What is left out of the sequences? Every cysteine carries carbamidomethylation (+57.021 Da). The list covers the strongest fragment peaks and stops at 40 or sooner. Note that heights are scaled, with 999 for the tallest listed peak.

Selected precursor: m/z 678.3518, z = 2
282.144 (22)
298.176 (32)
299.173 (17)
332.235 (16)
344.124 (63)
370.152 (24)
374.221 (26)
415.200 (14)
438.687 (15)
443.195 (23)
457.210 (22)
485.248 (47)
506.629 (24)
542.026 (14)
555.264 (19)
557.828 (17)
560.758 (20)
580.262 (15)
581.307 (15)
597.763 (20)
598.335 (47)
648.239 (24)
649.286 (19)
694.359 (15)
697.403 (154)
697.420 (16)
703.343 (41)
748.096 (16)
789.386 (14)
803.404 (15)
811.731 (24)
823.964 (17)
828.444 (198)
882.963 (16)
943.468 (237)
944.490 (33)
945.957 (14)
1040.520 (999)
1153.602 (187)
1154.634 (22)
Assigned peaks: 485.25: y3; 598.34: y4; 697.40: y5; 828.44: y6; 943.47: y7; 1040.52: y8; 1153.60: y9; 581.31: y4-NH3; 298.18: b3-H2O; 344.12: internal PDM; 443.20: internal PDMV; 457.21: internal LPDM; 703.34: internal PDMVLF
Top hit: TTLPDMVLFYR, almost certain, 99%
Precursor error: -4.8 ppm
Explained intensity: 80%
Backbone bonds with an ion: 7 of 10
Residues the ladder does not order: F9-R11

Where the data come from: The proteins underwent trypsin digestion. Measured on timsTOF Pro.